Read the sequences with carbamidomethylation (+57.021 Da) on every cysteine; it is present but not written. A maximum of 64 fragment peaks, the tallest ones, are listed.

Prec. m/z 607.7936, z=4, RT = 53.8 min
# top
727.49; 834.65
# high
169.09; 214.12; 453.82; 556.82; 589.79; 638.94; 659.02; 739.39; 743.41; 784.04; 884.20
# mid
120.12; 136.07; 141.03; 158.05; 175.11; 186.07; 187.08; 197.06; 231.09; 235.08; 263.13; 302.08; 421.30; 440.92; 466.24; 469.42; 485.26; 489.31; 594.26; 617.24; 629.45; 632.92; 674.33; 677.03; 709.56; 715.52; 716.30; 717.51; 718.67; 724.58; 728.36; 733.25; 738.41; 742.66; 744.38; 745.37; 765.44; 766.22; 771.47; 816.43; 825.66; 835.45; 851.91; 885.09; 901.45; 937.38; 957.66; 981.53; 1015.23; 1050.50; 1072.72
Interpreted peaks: 175.11 (y1+ +R), 466.24 (y3+ +YQ), 629.45 (y4+ +Y), 743.41 (y5+ +N), 440.92 (y6++ +H), 937.38 (y7+ +G), 469.42 (y7++), 1050.50 (y8+ +L), 659.02 (y10++ +HE), 727.49 (y11++ +H), 784.04 (y12++ +I), 834.65 (y13++ +T), 884.20 (y14++ +V), 589.79 (y14+++), 957.66 (y15++ +F), 638.94 (y15+++), 1015.23 (y16++ +D), 1072.72 (y17++ +D), 715.52 (y17+++), 739.39 (y18+++ +A), 214.12 (b2+ +VN), 158.05 (y1-NH3+), 197.06 (b2-NH3+), 186.07 (a2+), 556.82 (b10++ or y13+++), 120.12 (F immonium), 136.07 (Y immonium), 744.38 (y5+ 13C)
Candidate: VNADDFVTIHHELGHNYYQR - very high, 99%
Elemental formula: C108H154N32O33 | Theoretical neutral mass: 2427.1356 Da | Precursor error: +4.0 ppm | Bonds covered: 16 of 19 | Order taken from the database: V1-N2, H11-E12, Y18-Q19

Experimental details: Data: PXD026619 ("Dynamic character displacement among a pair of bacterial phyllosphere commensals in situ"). The study's record names Rhizobium sp. Leaf68 and Sphingomonas sp. Leaf257. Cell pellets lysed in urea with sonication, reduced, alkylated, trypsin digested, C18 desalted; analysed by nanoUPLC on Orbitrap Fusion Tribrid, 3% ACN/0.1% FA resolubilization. Protein digestion was performed with trypsin. These are HCD spectra acquired on Orbitrap Fusion. Fragment m/z values are accurate only to about 0.5.